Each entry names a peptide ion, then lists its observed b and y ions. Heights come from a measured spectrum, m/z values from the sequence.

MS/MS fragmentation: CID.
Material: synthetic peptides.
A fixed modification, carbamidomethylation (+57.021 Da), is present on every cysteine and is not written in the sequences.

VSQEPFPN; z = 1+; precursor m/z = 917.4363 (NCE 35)
{377.18, 5%} y3;
{444.21, 10%} b4;
{474.23, 89%} y4;
{541.26, 5%} b5;
{603.28, 9%} y5;
{688.33, 100%} b6;
{731.34, 9%} y6;
{785.38, 8%} b7;
{818.37, 3%} y7

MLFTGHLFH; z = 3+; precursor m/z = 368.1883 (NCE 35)
{156.08, 2%} y1;
{245.13, 12%} b2;
{305.66, 1%} y5^2;
{356.18, 4%} y6^2;
{429.72, 100%} y7^2;
{486.26, 59%} y8^2;
{610.31, 1%} y5;
{711.36, 1%} y6

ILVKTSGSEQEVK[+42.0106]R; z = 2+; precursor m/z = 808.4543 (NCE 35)
{326.24, 10%} b3;
{345.22, 7%} y2;
{350.22, 1%} b7^2;
{444.29, 10%} y3;
{454.34, 6%} b4;
{458.26, 2%} b9^2;
{459.24, 3%} y7^2;
{487.75, 6%} y8^2;
{531.26, 4%} y9^2;
{555.39, 18%} b5;
{573.34, 9%} y4;
{581.79, 7%} y10^2;
{586.81, 1%} b11^2;
{636.35, 1%} b12^2;
{642.42, 38%} b6;
{645.84, 49%} y11^2;
{695.37, 56%} y12^2;
{699.44, 5%} b7;
{701.39, 12%} y5;
{721.40, 1%} b13^2;
{751.91, 10%} y13^2;
{786.47, 8%} b8;
{830.44, 9%} y6;
{915.51, 5%} b9;
{917.47, 12%} y7;
{974.49, 36%} y8;
{1043.57, 7%} b10;
{1061.52, 66%} y9;
{1162.57, 100%} y10;
{1172.62, 4%} b11;
{1271.68, 6%} b12;
{1290.66, 18%} y11;
{1389.73, 6%} y12;
{1441.79, 6%} b13

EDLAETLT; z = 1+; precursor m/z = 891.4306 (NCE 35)
{429.20, 2%} b4;
{463.24, 2%} y4;
{558.24, 8%} b5;
{659.29, 16%} b6;
{772.37, 100%} b7

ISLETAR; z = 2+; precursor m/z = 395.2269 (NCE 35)
{175.12, 3%} y1;
{201.12, 39%} b2;
{246.16, 3%} y2;
{295.17, 16%} y5^2;
{314.21, 2%} b3;
{338.68, 3%} y6^2;
{347.20, 15%} y3;
{443.25, 7%} b4;
{476.25, 32%} y4;
{544.30, 1%} b5;
{589.33, 100%} y5;
{676.36, 36%} y6

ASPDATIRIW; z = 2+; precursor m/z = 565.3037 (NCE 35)
{205.10, 8%} y1;
{318.18, 5%} y2;
{442.19, 4%} b5;
{463.26, 4%} b9^2;
{474.28, 5%} y3;
{486.27, 100%} y8^2;
{529.79, 2%} y9^2;
{543.24, 5%} b6;
{587.37, 4%} y4;
{656.33, 2%} b7;
{688.41, 4%} y5;
{759.45, 2%} y6;
{812.43, 6%} b8;
{925.51, 10%} b9;
{971.53, 2%} y8